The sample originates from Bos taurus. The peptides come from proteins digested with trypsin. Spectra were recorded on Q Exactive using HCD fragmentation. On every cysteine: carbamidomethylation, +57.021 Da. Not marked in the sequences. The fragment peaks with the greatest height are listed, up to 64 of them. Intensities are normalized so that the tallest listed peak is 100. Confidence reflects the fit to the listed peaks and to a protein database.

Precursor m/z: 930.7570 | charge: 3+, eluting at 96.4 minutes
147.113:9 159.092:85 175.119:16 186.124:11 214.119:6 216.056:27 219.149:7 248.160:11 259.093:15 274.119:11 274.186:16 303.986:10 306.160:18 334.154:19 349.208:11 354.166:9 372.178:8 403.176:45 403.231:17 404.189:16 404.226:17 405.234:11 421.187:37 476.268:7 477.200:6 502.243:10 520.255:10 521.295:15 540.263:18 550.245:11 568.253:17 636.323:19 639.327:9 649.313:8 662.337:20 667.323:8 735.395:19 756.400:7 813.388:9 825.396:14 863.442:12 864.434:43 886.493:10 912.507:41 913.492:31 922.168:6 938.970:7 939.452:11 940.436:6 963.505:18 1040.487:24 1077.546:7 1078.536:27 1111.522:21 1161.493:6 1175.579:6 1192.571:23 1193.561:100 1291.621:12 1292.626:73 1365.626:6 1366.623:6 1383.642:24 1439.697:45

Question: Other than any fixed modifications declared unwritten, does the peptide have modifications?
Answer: Yes, the peptide is modified: oxidation on M9.

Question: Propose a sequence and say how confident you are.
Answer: EEILDNWNM(+15.99)FVGSQATNYGEDLTK - high, 99%

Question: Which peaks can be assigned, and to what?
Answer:
mz,ion
159.092,immonium W
1040.487,y9
1383.642,y13
1111.522,y10
662.337,y6
259.093,b2
825.396,y7
248.160,y2
939.452,y8
147.113,y1
354.166,b3-H2O
372.178,b3
476.268,y4
1161.493,b9
1366.623,y13-NH3
1365.626,y13-H2O